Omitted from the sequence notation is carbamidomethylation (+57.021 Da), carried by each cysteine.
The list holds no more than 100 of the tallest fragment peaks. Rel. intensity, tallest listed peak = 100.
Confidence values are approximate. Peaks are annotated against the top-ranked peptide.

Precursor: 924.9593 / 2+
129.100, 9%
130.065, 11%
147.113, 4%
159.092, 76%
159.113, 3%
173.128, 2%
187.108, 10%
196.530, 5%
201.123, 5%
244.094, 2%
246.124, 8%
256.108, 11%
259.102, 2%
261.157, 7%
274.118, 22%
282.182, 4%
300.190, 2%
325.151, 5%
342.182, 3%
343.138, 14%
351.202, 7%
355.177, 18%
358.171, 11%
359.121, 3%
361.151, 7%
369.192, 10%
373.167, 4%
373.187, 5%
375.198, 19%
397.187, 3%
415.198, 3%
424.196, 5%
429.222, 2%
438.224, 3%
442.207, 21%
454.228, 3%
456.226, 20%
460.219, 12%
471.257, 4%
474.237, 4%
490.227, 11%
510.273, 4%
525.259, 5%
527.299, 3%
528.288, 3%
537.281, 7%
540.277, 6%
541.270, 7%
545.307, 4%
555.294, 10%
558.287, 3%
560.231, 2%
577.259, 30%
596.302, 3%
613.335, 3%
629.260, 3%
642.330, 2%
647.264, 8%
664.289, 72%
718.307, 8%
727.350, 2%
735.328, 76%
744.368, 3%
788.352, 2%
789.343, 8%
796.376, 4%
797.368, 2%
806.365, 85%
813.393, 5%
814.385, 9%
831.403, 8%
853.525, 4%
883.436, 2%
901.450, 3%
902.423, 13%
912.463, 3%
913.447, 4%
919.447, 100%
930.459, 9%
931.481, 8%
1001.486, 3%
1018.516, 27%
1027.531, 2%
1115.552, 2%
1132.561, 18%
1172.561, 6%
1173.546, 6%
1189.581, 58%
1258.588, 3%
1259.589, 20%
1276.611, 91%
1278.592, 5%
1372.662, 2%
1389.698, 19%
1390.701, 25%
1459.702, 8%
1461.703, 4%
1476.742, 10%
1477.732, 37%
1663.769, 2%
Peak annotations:
ion	m/z
y1 +K	147.11
y2 +N	261.16
y3 +N	375.20
y4 +D	490.23
y5 +S	577.26
y6 +S	664.29
y7 +A	735.33
y8 +A	806.37
y9 +L	919.45
y10 +V	1018.52
y11 +N	1132.56
y12 +G	1189.58
y13 +S	1276.61
y14 +L	1389.70
y15 +S	1476.74
b2 +VS	187.11
b3 +W	373.19
b4 +S	460.22
b8	831.40
y3-NH3	358.17
y5-NH3	560.23
y6-NH3	647.26
y7-NH3	718.31
y8-H2O	788.35
y8-NH3	789.34
y9-NH3	902.42
y10-NH3	1001.49
y12-NH3	1172.56
y13-NH3	1259.59
y14-NH3	1372.66
y15-NH3	1459.70
b3-H2O	355.18
b4-H2O	442.21
b5-H2O	555.29
b6-H2O	642.33
b8-H2O	813.39
b9-H2O	912.46
b9-NH3	913.45
a2	159.11
int. SL-CO	173.13
int. SL	201.12
int. SW-CO	246.12
int. SW-H2O	256.11
int. SGN	259.10
int. SW	274.12
int. SWS-H2O	343.14
int. SWS	361.15
int. SWSL	474.24
immonium W	159.09
y14 iso1	1390.70
Possible peptides:
1. VSWSLSGNVLAASSDNNK - 99%
Calculated monoisotopic mass: 1847.9014 Da | Cleavages seen: 16 of 17 | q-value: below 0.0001 | Protein match: Protein transport protein SEC13 (SMACR_00646, A0A8S8ZSZ9) | Neutral mass: 1847.904 Da

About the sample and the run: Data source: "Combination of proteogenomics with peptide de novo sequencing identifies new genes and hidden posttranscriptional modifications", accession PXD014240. Sampled organism(s): Sordaria macrospora. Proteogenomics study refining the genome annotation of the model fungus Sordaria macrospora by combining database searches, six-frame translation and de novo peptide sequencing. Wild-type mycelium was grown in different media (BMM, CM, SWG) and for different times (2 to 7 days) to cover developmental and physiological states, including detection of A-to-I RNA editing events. The sample: strain: R19027 (wild type); genotype: wild type; genome: PRJNA391581; material: mycelium; time: 7 days; medium: BMM liquid medium; method: trypsin digestion, pH 8. enzyme=trypsin.